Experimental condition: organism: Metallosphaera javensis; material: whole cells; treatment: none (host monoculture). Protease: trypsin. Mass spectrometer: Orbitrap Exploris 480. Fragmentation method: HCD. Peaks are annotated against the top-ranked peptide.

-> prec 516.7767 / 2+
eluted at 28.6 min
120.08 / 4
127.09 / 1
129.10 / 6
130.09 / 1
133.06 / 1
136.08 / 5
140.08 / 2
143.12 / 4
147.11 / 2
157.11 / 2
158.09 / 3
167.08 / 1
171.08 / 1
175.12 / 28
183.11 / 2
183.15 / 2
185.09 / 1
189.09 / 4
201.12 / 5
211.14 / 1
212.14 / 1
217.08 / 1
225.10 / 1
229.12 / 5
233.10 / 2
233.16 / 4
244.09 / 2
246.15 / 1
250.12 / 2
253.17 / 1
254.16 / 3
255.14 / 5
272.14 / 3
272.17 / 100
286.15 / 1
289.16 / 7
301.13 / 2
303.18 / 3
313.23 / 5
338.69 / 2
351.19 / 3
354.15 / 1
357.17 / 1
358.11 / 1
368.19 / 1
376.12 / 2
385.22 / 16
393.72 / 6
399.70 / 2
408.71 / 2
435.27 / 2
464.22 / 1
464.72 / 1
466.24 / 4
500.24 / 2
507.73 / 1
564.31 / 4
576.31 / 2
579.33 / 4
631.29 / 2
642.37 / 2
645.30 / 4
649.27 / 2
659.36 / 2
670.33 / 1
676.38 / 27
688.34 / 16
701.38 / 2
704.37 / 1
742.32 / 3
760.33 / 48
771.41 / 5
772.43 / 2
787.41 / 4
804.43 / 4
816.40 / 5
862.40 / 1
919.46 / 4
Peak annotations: 136.08 is immonium Y | 157.11 is y1-H2O | 158.09 is y1-NH3 | 175.12 is y1 | 201.12 is a2 | 229.12 is b2 | 286.15 is y2-NH3 | 303.18 is y2 | 338.69 is y5^2+ | 357.17 is b3 | 466.24 is y3 | 579.33 is y4 | 659.36 is y5-NH3 | 676.38 is y5 | 787.41 is y6-NH3 | 804.43 is y6 | 919.46 is y7
Peptide call: LDQPLYQR
Confidence: 0.99
Chemical formula: C46H73N13O14
Monoisotopic mass: 1031.5400 Da
Precursor error: -1.1 ppm
Share of listed intensity explained: 25%
Cleavages seen: 7 of 7
Order not fixed by the main ion series: none